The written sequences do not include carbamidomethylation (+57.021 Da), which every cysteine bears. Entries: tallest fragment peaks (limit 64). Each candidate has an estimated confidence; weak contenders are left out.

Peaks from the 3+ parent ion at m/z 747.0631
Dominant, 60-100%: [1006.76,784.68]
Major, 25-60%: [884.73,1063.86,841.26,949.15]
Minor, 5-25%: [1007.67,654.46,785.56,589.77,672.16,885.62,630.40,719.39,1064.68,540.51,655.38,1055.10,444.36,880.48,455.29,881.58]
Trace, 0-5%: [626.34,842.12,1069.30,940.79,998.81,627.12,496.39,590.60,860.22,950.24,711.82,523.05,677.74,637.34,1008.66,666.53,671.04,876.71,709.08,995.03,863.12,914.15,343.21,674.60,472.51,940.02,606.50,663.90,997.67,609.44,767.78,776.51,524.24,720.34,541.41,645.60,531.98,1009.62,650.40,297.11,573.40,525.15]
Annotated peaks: 343.21 [b3] | 444.36 [y4] | 540.51 [y10^2+] | 573.40 [y5] | 589.77 [y11^2+] | 630.40 [y6] | 654.46 [y12^2+] | 784.68 [y14^2+] | 841.26 [y15^2+] | 880.48 [y8] | 884.73 [y16^2+] | 949.15 [y17^2+] | 1006.76 [y18^2+] | 1063.86 [y19^2+]
Leading candidate: INDESIIFEVAQHLGEGIVR
Confidence: 99%
Calculated mass: 2238.1644 Da | Precursor mass error: +1.3 ppm | Intensity explained: 62% | Observed mass: 2238.167 Da

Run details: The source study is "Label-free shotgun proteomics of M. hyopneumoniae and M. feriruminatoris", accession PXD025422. Species in the dataset: Mesomycoplasma hyopneumoniae 232 and Mycoplasma feriruminatoris. Recorded for this sample: strain: 232; material: cells; medium: Hayflick medium without glucose with 0.5% sodium pyruvate; time: 48 h growth. The proteins had been digested by trypsin. MS2 spectra: CID, acquired on LTQ Orbitrap Velos. Fragment masses are of low resolution, good to about 0.5 m/z.